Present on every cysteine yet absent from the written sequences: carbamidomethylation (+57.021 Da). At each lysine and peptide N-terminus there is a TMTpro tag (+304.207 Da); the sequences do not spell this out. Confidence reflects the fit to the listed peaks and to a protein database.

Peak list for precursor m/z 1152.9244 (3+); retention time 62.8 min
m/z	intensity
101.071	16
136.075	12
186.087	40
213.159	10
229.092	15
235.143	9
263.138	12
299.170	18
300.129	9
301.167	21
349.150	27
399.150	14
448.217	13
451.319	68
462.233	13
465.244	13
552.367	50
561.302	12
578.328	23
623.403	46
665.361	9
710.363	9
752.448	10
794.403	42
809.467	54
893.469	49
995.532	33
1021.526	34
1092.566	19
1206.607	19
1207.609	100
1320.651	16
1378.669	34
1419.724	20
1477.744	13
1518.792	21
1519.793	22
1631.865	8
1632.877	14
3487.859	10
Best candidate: CISEVQANNVVLGQYVGNPDGEGEATK
P(correct): 0.99
Other contenders: none found
Modified residues: only the fixed ones | Chemical formula: C135[13C]14H240N36[15N]4O51S | Calculated monoisotopic mass: 3455.7488 Da | Error: +0.7 ppm | Intensity explained: 95% | Bond coverage: 21 of 26 | Protein match: Glucose-6-phosphate 1-dehydrogenase (G6PD, P11413) | Position in protein: 294-320 | Protein's organism: Homo sapiens | Precursor neutral mass: 3455.751 Da | Stretches of unproven order: G13-Y15, G17-N18, P19-D20, G21-E22
Interpreted peaks: 101.07 is imm. Q, 136.08 is imm. Y, 186.09 is internal AN, 213.16 is internal VL, 229.09 is internal NN, 235.14 is internal YV-CO, 263.14 is internal YV, 299.17 is internal VQA, 300.13 is internal ANN, 349.15 is internal GQY, 399.15 is internal PDGE, 448.22 is internal GQYV, 451.32 is y1, 462.23 is internal LGQY, 465.24 is b1, 552.37 is y2, 578.33 is b2, 623.40 is y3, 665.36 is b3, 752.45 is y4, 794.40 is b4, 809.47 is y5, 893.47 is b5, 995.53 is y7, 1021.53 is b6, 1092.57 is b7, 1206.61 is b8, 1207.61 is y9, 1320.65 is b9, 1378.67 is y11, 1419.72 is b10, 1477.74 is y12, 1518.79 is b11, 1519.79 is b11 M+1, 1631.87 is b12, 1632.88 is b12 M+1

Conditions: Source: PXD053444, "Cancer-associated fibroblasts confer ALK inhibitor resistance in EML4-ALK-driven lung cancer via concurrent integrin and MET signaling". Material from Homo sapiens was analysed. Recorded for this sample: run type: fraction series; extract: whole proteome (no phospho-enrichment); tmt channels: vehicle (DMSO) or ALK inhibitor (AL1), monoculture or coculture with fibroblasts, 4 replicates each; fraction: 11. The digest was prepared with trypsin. Recorded with HCD fragmentation (instrument: Q Exactive).